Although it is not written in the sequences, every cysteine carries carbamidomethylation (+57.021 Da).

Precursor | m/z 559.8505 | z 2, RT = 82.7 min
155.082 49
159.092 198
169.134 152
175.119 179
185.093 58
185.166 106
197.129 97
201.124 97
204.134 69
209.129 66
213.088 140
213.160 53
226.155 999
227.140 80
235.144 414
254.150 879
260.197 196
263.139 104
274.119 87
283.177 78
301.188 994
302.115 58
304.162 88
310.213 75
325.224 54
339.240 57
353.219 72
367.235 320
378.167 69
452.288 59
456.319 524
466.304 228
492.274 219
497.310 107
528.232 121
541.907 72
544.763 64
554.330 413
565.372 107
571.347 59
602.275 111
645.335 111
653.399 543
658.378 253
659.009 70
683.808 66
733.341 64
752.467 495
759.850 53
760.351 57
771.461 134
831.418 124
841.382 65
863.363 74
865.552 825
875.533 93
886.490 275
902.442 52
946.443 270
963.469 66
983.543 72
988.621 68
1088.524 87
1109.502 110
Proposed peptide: [Delta:H(2)C(2)]-NILVVGPVPGK (85%); or something unlisted (15%)
Modified residues: an acetaldehyde adduct on the N-terminus
Precursor error: +0.5 ppm
Explained intensity: 55%
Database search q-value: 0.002
From protein: Cytochrome f (petA, P23577)
Organism: Chlamydomonas reinhardtii
Observed mass: 1117.686 Da
Fragment assignments:
226.155	a2
301.188	y3
254.150	b2
865.552	y9
653.399	y7
752.467	y8
554.330	y6
367.235	b3
466.304	b4
169.134	internal PV-28
497.310	y5
565.372	b5
185.166	internal LV-28
197.129	internal PV
283.177	y3-18
353.219	internal VVGP
204.134	y2
339.240	a3
213.160	internal LV
155.082	internal GP

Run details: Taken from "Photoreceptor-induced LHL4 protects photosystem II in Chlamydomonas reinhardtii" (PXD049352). Sample: Chlamydomonas reinhardtii. Digestion of the proteins employed trypsin. The data come from Orbitrap Exploris 480.